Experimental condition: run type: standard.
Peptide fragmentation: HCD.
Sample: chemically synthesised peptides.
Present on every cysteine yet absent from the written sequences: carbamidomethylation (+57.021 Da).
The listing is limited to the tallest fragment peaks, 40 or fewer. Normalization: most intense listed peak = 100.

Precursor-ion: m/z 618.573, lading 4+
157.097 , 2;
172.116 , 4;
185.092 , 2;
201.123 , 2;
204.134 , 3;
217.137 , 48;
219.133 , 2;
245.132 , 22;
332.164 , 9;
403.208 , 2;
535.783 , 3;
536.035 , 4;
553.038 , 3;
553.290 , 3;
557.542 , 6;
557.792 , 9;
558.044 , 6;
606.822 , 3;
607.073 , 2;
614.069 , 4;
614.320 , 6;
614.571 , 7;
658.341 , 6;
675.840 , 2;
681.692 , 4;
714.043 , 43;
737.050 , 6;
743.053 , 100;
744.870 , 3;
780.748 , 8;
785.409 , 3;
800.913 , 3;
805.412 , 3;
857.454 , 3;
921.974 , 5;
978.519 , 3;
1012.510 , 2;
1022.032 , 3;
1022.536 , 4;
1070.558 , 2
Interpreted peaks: 204.134 (y2); 658.341 (y6); 805.412 (y7); 403.208 (y7^2); 675.840 (y12^2); 800.913 (y14^2); 857.454 (y15^2); 921.974 (y16^2); 978.519 (y17^2); 1022.032 (y18^2); 681.692 (y18^3); 1070.558 (y19^2); 714.043 (y19^3); 535.783 (y19^4); 743.053 (y20^3); 557.542 (y20^4); 780.748 (y21^3); 245.132 (b2); 332.164 (b3); 217.137 (a2); 614.069 (parent-H2O^4); 614.320 (parent-NH3^4); 157.097 (internal SP-CO); 185.092 (internal SP); 201.123 (internal IS); 536.035 (y19^4 13C); 557.792 (y20^4 13C); 558.044 (y20^4 13C2); 614.571 (parent-NH3^4 13C); 1022.536 (y18^2 13C)
Peptide call: MISPSLELLHSGLCKFPEVEGK (high)
Share of listed intensity explained: 91% | Bond coverage: 12 of 21 | Observed mass: 2470.263 Da